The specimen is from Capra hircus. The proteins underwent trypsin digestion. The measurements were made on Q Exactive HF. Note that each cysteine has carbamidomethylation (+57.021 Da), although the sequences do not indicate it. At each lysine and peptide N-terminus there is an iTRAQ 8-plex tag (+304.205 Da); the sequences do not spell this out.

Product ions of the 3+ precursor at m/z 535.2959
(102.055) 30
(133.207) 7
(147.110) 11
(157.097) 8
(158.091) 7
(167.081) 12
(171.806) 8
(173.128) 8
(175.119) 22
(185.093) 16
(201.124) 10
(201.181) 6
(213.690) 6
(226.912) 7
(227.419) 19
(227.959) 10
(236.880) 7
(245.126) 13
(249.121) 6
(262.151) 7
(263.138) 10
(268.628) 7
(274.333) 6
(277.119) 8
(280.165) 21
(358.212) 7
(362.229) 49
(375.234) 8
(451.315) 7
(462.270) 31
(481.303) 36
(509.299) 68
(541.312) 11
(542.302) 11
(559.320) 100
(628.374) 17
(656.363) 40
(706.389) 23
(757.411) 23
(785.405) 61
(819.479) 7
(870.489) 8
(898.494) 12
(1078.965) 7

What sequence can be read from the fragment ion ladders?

The precursor ion at m/z 535.2959 carries charge 3+, so its neutral mass is 1602.866 Da.

y series, read from the C-terminus, starting from water plus a proton (19.018):
y1 175.119: +156.101 = R
y2 262.151: +87.032 = S
y3 375.234: +113.083 = L/I
y4 462.270: +87.036 = S
y5 559.320: +97.050 = P
y6 706.389: +147.069 = F
y7 819.479: +113.090 = L/I
How far from the last y ion to MH+? 784.39 = an unassigned stretch

Starting from a proton (1.007), the b series reads from the N-terminus:
b1 362.229: +361.222 = G with the terminal +304.21
b2 509.299: +147.070 = F
b3 656.363: +147.064 = F
b4 785.405: +129.042 = E
b5 898.494: +113.089 = L/I

We match the spectrum to GFFELFPSLSR, calculated mass 1602.871 Da. Note that the steps do not separate L from I.

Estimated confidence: 99%
Marked peaks:
| m/z | ion |
|---|---|
| 175.119 | y(1) |
| 262.151 | y(2) |
| 375.234 | y(3) |
| 462.270 | y(4) |
| 559.320 | y(5) |
| 280.165 | y(5)^2+ |
| 706.389 | y(6) |
| 819.479 | y(7) |
| 362.229 | b(1) |
| 509.299 | b(2) |
| 656.363 | b(3) |
| 785.405 | b(4) |
| 898.494 | b(5) |
| 158.091 | y(1)-17 |
| 245.126 | y(2)-17 |
| 358.212 | y(3)-17 |
| 541.312 | y(5)-18 |
| 542.302 | y(5)-17 |
| 481.303 | a(2) |
| 628.374 | a(3) |
| 157.097 | internal-PS-28 |
| 167.081 | internal-PS-18 |
| 173.128 | internal-SL-28 |
| 185.093 | internal-PS |
| 201.124 | internal-SL |
| 249.121 | internal-FE-28 |
| 277.119 | internal-FE |
| 102.055 | imm. E |